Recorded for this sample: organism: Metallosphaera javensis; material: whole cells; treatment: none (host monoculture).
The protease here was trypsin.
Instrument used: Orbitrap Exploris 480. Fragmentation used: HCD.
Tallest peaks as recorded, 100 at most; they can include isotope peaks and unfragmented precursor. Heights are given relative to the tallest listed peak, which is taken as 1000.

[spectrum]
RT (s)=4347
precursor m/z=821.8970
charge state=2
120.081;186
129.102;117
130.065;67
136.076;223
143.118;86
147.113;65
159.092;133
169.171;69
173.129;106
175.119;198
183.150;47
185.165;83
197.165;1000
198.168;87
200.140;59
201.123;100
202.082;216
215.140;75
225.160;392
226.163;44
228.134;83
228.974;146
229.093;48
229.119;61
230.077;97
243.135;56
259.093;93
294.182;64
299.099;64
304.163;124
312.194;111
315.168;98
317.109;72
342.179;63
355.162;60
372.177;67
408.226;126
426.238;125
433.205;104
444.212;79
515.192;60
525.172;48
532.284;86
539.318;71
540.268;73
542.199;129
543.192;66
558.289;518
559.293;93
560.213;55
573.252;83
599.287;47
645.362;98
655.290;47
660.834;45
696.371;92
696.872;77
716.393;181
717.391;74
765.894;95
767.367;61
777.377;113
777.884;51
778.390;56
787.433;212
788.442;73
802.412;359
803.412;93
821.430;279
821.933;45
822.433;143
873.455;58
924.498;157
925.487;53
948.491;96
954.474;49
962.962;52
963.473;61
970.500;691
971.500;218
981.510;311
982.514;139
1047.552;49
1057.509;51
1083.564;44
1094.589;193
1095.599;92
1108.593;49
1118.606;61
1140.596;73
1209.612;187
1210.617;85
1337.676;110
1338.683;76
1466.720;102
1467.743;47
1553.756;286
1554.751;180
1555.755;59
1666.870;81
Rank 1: DNSWGIPAPFPGAEGK
Match confidence: near certain, 99%
Intensity explained: 30% | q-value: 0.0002 | Precursor neutral mass: 1641.779 Da | Stretches of unproven order: D1-N2, P9-F10, P11-G15
Assignments:
120.08	imm(F)
129.10	y1-H2O
147.11	y1
159.09	imm(W)
202.08	a2
230.08	b2
299.10	b3-H2O
315.17	y3-H2O
317.11	b3
342.18	int. PFP
355.16	int. PGAE
444.21	y5-NH3
542.20	b5-H2O
543.19	b5-NH3
558.29	y6
559.29	y6 13C
560.21	b5
599.29	int. PFPGAE
655.29	b6-H2O
802.41	y8
803.41	y8 13C
873.46	y9
970.50	y10
971.50	y10 13C
1140.60	y12